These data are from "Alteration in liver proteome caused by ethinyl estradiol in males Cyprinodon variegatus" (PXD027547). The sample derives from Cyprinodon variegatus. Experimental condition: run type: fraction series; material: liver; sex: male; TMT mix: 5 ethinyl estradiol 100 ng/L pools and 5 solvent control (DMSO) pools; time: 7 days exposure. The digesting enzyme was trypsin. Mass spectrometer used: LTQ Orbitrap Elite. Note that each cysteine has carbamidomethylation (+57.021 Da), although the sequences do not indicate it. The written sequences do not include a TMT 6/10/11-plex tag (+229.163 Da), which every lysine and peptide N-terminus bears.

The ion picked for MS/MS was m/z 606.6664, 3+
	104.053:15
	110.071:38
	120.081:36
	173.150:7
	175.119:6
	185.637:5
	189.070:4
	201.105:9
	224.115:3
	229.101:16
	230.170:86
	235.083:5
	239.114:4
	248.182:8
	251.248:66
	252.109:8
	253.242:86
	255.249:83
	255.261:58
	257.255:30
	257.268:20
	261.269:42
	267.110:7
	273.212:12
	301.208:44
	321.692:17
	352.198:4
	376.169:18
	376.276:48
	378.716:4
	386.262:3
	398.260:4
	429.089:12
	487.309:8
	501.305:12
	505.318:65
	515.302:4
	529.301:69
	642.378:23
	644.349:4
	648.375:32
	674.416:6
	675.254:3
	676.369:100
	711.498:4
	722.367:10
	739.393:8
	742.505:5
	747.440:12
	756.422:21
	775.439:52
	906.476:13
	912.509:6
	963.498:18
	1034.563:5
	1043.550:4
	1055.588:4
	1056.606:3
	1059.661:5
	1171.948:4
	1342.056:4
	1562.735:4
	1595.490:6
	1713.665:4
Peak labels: 676.369 (b4), 230.170 (tag ion), 529.301 (b3), 505.318 (y2), 775.439 (b5), 376.276 (y1), 301.208 (b1), 110.071 (H immonium), 120.081 (F immonium), 648.375 (a4), 642.378 (y3), 756.422 (y4), 963.498 (b7), 376.169 (int PMF), 321.692 (y3²⁺), 229.101 (int PM), 104.053 (M immonium), 906.476 (b6), 501.305 (a3), 273.212 (a1), 747.440 (a5), 201.105 (int PM-CO), 252.109 (int NH), 739.393 (y4-NH3), 487.309 (y2-H2O), 267.110 (int HE), 912.509 (y6), 239.114 (int HE-CO), 1043.550 (y7), 398.260 (b2), 189.070 (int MG), 378.716 (y4²⁺), 224.115 (int NH-CO)
Candidates:
#1 APMFVMGVNHEK | 99%
Formula: C76[13C]8H134N18[15N]2O20S2; Calculated mass: 1816.9734 Da; Precursor mass error: +2.2 ppm; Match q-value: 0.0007; From protein: Glyceraldehyde-3-phosphate dehydrogenase (A0A3Q2G876); Protein positions: 126-137; Protein's organism: Cyprinodon variegatus; Residues whose order the peaks leave open: none